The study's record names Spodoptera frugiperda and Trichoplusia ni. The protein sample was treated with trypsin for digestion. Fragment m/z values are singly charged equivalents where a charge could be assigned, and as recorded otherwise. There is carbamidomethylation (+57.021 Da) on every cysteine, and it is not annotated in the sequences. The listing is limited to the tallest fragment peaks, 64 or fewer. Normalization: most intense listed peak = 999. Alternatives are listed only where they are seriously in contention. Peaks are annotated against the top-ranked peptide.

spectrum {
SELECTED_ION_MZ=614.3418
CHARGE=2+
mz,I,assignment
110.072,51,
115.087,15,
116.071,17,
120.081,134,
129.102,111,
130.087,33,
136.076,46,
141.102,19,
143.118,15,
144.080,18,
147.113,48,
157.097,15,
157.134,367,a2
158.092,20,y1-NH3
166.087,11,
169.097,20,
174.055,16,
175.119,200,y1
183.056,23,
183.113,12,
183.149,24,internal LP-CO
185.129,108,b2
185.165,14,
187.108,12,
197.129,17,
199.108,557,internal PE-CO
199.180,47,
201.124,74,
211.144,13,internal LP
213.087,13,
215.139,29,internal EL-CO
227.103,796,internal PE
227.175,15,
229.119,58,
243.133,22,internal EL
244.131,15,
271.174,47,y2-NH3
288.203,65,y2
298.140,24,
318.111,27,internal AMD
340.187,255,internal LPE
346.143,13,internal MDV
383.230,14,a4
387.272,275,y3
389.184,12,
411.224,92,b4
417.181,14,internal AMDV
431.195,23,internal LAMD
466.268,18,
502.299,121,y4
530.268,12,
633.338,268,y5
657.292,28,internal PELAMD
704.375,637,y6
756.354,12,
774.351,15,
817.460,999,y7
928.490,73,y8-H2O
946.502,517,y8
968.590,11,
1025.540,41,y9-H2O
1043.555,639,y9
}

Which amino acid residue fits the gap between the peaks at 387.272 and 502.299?
It works out to 115.027, which fits aspartate (D) (residue mass 115.027).

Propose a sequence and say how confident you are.
ALPELAMDVLR
Match confidence: secure, 99%